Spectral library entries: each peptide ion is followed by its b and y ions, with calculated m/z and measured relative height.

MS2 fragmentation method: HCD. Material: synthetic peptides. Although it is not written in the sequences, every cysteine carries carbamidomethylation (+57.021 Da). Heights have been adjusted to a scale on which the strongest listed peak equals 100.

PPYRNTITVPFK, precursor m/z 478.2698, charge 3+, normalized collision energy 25
[147.113,12] y1
[195.113,1] b2
[257.642,1] b4^2
[294.181,2] y2
[314.664,1] b5^2
[365.188,3] b6^2
[391.234,17] y3
[421.730,6] b7^2
[472.253,13] b8^2
[490.302,2] y4
[521.788,22] b9^2
[570.314,8] b10^2
[591.350,8] y5
[619.848,8] y10^2
[643.848,8] b11^2
[668.375,100] y11^2
[704.434,1] y6
[729.368,1] b6
[805.482,1] y7
[842.452,1] b7
[919.525,1] y8
[943.500,2] b8
[1042.568,4] b9

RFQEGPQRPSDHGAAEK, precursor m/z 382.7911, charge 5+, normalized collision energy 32
[147.113,73] y1
[216.621,7] b3^2
[304.177,100] b2
[306.659,11] y6^2
[347.193,15] y3
[356.512,7] y10^3
[418.230,11] y4
[431.550,42] y12^3
[432.235,75] b3
[450.557,8] y13^3
[456.215,10] y9^2
[475.251,35] y5
[534.265,8] y10^2
[561.278,11] b4
[598.294,13] y11^2
[675.331,9] y13^2
[911.422,12] y9

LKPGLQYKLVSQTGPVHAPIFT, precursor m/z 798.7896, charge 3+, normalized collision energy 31
[120.066,35] y1
[242.186,76] b2
[267.134,48] y2
[477.271,38] y4
[548.308,20] y5
[570.861,7] b10^2
[685.367,22] y6
[800.466,17] b7
[881.488,13] y8
[924.031,16] b17^2
[938.509,25] y9
[959.549,14] b18^2
[1039.557,20] y10
[1077.091,100] y20^2
[1254.648,25] y12
[1353.716,12] y13

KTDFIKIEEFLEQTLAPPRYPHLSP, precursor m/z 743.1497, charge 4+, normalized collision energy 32
[116.071,93] y1
[173.092,8] b3^2
[203.103,100] y2
[230.150,15] b2
[345.177,15] b3
[483.761,8] y8^2
[492.245,13] b4
[532.288,39] y9^2
[567.806,17] y10^2
[605.329,50] b5
[626.335,29] b10^2
[682.877,22] b11^2
[738.902,38] y13^2
[746.392,10] y19^3
[747.398,47] b12^2
[803.423,21] y14^2
[807.434,25] b20^3
[811.427,38] b13^2
[861.951,27] b14^2
[918.493,16] b15^2
[933.499,16] y16^2
[954.012,14] b16^2
[966.516,17] y8
[1063.568,76] y9
[1104.594,10] b9
[1134.605,20] y10

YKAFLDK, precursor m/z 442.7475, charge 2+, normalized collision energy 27
[147.113,10] y1
[262.140,14] y2
[292.166,14] b2
[361.216,14] y6^2
[363.203,5] b3
[375.224,9] y3
[510.271,1] b4
[522.292,13] y4
[593.329,100] y5
[623.355,2] b5
[721.424,23] y6
[738.382,4] b6

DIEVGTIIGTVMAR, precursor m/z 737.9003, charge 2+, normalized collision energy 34
[175.119,27] y1
[229.118,79] b2
[246.156,6] y2
[358.161,94] b3
[377.197,9] y3
[457.229,13] b4
[476.265,7] y4
[514.251,4] b5
[577.313,12] y5
[615.298,10] b6
[634.334,81] y6
[680.387,3] y13^2
[728.383,6] b7
[747.418,92] y7
[860.502,32] y8
[961.550,23] y9
[1018.571,100] y10
[1117.640,27] y11
[1246.682,9] y12

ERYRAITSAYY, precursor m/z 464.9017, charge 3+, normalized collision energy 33
[182.081,67] y1
[286.151,2] b2
[303.161,1] b4^2
[338.680,1] b5^2
[345.145,6] y2
[395.222,1] b6^2
[445.746,4] b7^2
[489.262,44] b8^2
[524.780,100] b9^2
[606.312,42] b10^2
[977.516,2] b8
[1048.553,11] b9

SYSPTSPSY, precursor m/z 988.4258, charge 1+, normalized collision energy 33
[251.103,26] b2
[269.113,20] y2
[338.135,16] b3
[366.166,100] y3
[435.187,17] b4
[453.198,34] y4
[651.298,28] y6

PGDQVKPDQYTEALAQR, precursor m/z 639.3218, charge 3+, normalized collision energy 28
[155.081,23] b2
[175.119,27] y1
[270.108,29] b3
[374.215,49] y3
[394.717,13] y7^2
[398.167,29] b4
[419.209,33] b8^2
[483.238,13] b9^2
[487.299,42] y4
[497.235,50] b5
[558.336,89] y5
[564.770,29] b10^2
[615.293,35] b11^2
[625.330,33] b6
[646.318,38] y11^2
[679.815,20] b12^2
[687.378,85] y6
[710.365,37] y12^2
[715.333,33] b13^2
[759.899,18] y13^2
[788.426,100] y7
[823.928,24] y14^2
[837.410,43] b8
[881.442,27] y15^2
[909.953,62] y16^2
[951.489,27] y8
[1079.548,17] y9

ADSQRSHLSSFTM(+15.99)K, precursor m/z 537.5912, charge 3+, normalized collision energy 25
[147.113,14] y1
[187.071,12] b2
[294.148,6] y2
[391.681,95] b7^2
[395.196,5] y3
[415.210,11] y7^2
[448.223,100] b8^2
[483.739,2] y8^2
[491.739,41] b9^2
[527.255,7] y9^2
[535.255,14] b10^2
[542.264,8] y4
[558.263,3] b5
[605.306,3] y10^2
[608.789,7] b11^2
[629.296,26] y5
[645.295,8] b6
[659.313,13] b12^2
[669.335,6] y11^2
[712.851,43] y12^2
[716.328,99] y6
[732.830,18] b13^2
[770.365,17] y13^2
[782.354,45] b7
[829.412,30] y7